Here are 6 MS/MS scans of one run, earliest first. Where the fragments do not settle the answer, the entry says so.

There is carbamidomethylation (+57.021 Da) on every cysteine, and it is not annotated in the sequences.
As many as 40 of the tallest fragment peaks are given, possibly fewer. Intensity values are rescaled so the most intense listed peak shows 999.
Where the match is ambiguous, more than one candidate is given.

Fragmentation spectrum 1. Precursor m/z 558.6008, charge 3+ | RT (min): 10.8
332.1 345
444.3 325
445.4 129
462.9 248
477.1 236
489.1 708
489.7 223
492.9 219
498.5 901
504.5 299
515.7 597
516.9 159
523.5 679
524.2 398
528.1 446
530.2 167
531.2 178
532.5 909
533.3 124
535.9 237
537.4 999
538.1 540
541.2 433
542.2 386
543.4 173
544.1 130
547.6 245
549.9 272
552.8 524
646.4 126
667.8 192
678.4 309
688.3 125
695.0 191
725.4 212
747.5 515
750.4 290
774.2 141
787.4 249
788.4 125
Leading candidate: ERPAYAVHGNM(ox)LHY
Confidence in the match: low, 55%
Alternative assignments: none
What each peak is:
m/z 444.3: y7 2+
m/z 462.9: b8 2+
m/z 498.5: b13 3+
m/z 515.7: y13 3+
m/z 552.8: parent-H2O 3+
m/z 646.4: y11 2+
m/z 678.4: b12 2+
m/z 688.3: b6
m/z 695.0: y12 2+
m/z 750.4: y6
m/z 787.4: b7
m/z 788.4: b7 isotope

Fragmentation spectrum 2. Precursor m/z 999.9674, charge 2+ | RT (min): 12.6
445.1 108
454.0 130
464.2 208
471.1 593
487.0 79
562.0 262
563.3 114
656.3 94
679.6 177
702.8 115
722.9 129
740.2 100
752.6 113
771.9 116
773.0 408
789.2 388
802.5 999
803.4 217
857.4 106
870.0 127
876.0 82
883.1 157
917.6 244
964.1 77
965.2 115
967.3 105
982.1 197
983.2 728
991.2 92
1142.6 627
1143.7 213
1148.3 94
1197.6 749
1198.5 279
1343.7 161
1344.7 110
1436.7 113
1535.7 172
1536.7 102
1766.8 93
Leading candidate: FSYEESNPKDPAAVTESK
Confidence in the match: fairly high, 90%
Alternative assignments: none
Species: Homo sapiens
What each peak is:
m/z 464.2: y4
m/z 563.3: y5
m/z 656.3: b5
m/z 802.5: y8
m/z 803.4: y8 isotope
m/z 857.4: b7
m/z 883.1: y16 2+
m/z 917.6: y9
m/z 991.2: parent-H2O 2+
m/z 1142.6: y11
m/z 1143.7: y11 isotope
m/z 1197.6: b10
m/z 1198.5: b10 isotope
m/z 1343.7: y13
m/z 1344.7: y13 isotope
m/z 1436.7: b13
m/z 1535.7: b14
m/z 1536.7: b14 isotope

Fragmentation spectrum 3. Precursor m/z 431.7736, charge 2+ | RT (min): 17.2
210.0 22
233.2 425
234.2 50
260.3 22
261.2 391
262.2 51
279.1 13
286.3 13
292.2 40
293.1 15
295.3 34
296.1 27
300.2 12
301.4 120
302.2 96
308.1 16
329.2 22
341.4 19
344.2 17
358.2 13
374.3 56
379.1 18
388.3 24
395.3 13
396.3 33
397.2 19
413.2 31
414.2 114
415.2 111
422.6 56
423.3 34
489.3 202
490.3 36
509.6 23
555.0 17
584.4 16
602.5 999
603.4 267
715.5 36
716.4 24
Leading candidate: FIKDVIK
Confidence in the match: very low, 35%
Alternative assignments: PYLTKLK (very low, 25%)
Different peptides fit this precursor.
What each peak is for the leading candidate:
m/z 233.2: a2
m/z 260.3: y2
m/z 261.2: b2
m/z 602.5: y5
m/z 603.4: b5
m/z 715.5: y6
m/z 716.4: b6

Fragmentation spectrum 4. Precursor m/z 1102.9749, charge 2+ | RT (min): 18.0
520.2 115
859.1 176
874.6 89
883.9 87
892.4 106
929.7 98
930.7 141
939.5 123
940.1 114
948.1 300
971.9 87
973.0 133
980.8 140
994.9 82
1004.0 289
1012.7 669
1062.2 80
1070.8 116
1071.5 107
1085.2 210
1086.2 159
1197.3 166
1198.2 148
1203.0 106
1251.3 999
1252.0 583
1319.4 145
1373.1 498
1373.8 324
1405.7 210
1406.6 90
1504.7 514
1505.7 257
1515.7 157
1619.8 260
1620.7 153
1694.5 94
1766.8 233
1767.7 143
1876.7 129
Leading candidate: LM(ox)SNLDSNRDNEVDFQEY
Confidence in the match: high, 99%
Alternative assignments: none
Species: Homo sapiens
What each peak is:
m/z 883.9: b15 2+
m/z 929.7: y15 2+
m/z 948.1: b16 2+
m/z 973.0: y16 2+
m/z 1012.7: b17 2+
m/z 1405.7: b12
m/z 1406.6: b12 isotope
m/z 1504.7: b13
m/z 1505.7: b13 isotope
m/z 1515.7: y12
m/z 1619.8: b14
m/z 1620.7: b14 isotope
m/z 1766.8: b15
m/z 1767.7: b15 isotope

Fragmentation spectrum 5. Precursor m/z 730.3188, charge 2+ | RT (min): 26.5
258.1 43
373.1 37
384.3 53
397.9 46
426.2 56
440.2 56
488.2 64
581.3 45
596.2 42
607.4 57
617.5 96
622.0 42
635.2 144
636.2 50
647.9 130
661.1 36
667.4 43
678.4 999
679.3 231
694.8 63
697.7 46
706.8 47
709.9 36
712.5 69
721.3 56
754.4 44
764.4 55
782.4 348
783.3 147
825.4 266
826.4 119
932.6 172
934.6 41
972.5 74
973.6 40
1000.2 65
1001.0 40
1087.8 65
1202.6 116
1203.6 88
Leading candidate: AWDDFFPGSDRF
Confidence in the match: high, 99%
Alternative assignments: none
Species: Homo sapiens
What each peak is:
m/z 258.1: b2
m/z 373.1: b3
m/z 488.2: b4
m/z 581.3: y5
m/z 607.4: a5
m/z 635.2: b5
m/z 636.2: b5 isotope
m/z 647.9: b11 2+
m/z 678.4: y6
m/z 679.3: y6 isotope
m/z 694.8: y11 2+
m/z 721.3: parent-H2O 2+
m/z 754.4: a6
m/z 764.4: b6-H2O
m/z 782.4: b6
m/z 783.3: b6 isotope
m/z 825.4: y7
m/z 826.4: y7 isotope
m/z 972.5: y8
m/z 973.6: y8 isotope
m/z 1202.6: y10
m/z 1203.6: y10 isotope

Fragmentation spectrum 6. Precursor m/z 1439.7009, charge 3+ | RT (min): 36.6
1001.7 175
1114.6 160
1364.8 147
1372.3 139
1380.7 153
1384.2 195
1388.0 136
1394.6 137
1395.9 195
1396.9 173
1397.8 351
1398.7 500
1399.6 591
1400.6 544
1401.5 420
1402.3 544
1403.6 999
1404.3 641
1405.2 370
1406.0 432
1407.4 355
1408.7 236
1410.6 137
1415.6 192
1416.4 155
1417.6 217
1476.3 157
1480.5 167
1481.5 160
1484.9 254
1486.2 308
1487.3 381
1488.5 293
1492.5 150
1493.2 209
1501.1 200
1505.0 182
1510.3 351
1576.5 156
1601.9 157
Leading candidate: no reliable match

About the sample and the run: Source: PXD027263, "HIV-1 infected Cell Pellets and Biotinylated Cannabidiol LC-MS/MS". The sample material stems from Homo sapiens. The study asks whether cannabidiol (CBD) acts on autophagy in HIV-1 infected myeloid cells. Lysates of HIV-1 infected U1 monocytes and PMA-differentiated U1 macrophages were pulled down with biotinylated CBD or D-biotin control on streptavidin beads, washed at low (TNE50) or high (TNE300) salt, and bound proteins were identified by LC-MS/MS. The sample: strain: U1 (HIV-1 infected promonocytic cell line); material: cell lysate, PMA-differentiated monocyte-derived macrophages; treatment: biotinylated cannabidiol bait; extract: streptavidin pull-down, low salt wash (TNE50 + 0.1% NP40). Proteins were digested with trypsin. Setup: Orbitrap Fusion, CID. Fragment tolerance: 0.5 m/z.